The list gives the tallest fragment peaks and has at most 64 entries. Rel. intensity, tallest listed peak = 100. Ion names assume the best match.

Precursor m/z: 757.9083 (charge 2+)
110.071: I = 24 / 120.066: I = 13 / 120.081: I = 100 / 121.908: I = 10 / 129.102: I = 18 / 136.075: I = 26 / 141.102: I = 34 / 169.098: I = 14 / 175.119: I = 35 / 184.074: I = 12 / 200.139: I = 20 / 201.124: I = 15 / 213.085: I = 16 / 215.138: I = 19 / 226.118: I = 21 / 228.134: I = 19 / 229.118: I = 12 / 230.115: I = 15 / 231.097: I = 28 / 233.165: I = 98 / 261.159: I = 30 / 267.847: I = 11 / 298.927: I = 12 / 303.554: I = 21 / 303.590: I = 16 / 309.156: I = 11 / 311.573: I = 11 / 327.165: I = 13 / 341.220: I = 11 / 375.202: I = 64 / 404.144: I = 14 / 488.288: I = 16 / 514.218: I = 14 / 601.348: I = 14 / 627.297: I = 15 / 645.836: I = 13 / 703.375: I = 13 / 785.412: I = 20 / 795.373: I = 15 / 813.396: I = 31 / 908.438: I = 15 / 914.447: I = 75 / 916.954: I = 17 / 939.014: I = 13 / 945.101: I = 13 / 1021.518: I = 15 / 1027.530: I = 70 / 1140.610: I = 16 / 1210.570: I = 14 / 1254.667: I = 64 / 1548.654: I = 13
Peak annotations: 120.066 y1; 514.218 y5; 627.297 y6; 813.396 y8; 914.447 y9; 1027.530 y10; 1140.610 y11; 1254.667 y12; 261.159 b2; 375.202 b3; 488.288 b4; 795.373 y8-H2O; 233.165 a2; 200.139 int IN-CO; 215.138 int LT; 228.134 int IN; 341.220 int INL; 120.081 immonium F
Possible sequences:
  FINLLTSVLGSVET and a sodium ion in place of a proton (+21.982 Da), position not fixed by the fragments, probability 90%
From protein: Kynureninase (KYNU, A0A3Q1MGN6)
Residues: 482-495
Protein's organism: Bos taurus
Measured neutral mass: 1513.802 Da

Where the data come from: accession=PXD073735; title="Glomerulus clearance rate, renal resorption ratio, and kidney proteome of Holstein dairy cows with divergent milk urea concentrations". This sample is of Bos taurus origin. Sample conditions: strain: German Holstein; material: kidney cortex and medulla; medium: total mixed ration, 15% crude protein. The peptides result from digestion with trypsin. The experiment used Q Exactive HF as its mass spectrometer.